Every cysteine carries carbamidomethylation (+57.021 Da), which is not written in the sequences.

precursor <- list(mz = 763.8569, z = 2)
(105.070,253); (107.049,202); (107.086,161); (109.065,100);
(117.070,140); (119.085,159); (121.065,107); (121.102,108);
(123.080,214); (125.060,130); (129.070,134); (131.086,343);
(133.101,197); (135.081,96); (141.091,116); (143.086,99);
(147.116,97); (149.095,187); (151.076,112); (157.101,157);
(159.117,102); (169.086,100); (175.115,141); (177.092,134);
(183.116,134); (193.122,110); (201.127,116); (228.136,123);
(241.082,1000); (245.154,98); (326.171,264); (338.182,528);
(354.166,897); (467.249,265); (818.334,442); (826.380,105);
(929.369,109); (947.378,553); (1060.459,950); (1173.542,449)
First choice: [+27.9949]-DPIIIESYDDYR (prob. 85%)
Modifications: formylation on the N-terminus | Monoisotopic mass: 1525.6937 Da | Precursor mass error: +3.7 ppm | Cleavages seen: 6 of 11 | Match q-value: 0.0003 | Source protein: Cytochrome c oxidase subunit 4, mitochondrial (COX4, P04037) | Position in protein: 96-107 | Species: Saccharomyces cerevisiae | Stretches of unproven order: D1-P2, S7-D10, Y11-R12
Peak identities: 241.082 b2 | 326.171 a3 | 338.182 y2 | 354.166 b3 | 467.249 b4 | 818.334 y6 | 929.369 y7-H2O | 947.378 y7 | 1060.459 y8 | 1173.542 y9

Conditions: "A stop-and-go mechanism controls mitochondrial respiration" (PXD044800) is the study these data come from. In terms of species, the sample is from Saccharomyces cerevisiae. Conditions of this sample: material: mitochondria. The digestion used trypsin. Analysis was carried out on Orbitrap Exploris 480.